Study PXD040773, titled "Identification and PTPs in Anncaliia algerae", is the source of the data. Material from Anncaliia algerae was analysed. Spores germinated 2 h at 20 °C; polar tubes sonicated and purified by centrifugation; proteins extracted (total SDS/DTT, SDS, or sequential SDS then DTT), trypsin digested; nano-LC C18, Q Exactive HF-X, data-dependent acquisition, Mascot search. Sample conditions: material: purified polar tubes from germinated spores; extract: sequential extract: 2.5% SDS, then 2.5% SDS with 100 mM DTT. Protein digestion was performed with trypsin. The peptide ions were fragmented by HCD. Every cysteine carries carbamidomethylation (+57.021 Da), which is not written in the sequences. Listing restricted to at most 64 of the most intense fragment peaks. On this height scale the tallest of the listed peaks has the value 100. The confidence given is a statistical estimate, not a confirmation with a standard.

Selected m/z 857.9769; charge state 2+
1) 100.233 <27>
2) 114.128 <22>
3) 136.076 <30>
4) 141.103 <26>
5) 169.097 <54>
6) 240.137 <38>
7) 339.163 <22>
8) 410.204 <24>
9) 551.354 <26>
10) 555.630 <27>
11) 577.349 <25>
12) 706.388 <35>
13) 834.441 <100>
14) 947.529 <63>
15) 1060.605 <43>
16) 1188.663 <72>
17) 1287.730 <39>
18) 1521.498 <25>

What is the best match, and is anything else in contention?
- APASTVQLLGAEAALFR: 99%

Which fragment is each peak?
a2+: 141.103
b2+: 169.097
b3+: 240.137
b5-H2O+: 410.204
y5+: 577.349
y6+: 706.388
y8+: 834.441
y9+: 947.529
y10+: 1060.605
y11+: 1188.663
y12+: 1287.730

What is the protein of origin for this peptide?
Nop domain-containing protein (H312_00104, A0A059F638), residues 306 to 322.

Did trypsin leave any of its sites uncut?
Zero missed sites.

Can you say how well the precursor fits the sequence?
The calculated m/z equals 857.9780; accordingly, the error equals -1.2 ppm.

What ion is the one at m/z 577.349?
m/z 577.349 = y5+; the last 5 residues (AALFR), charge 1+.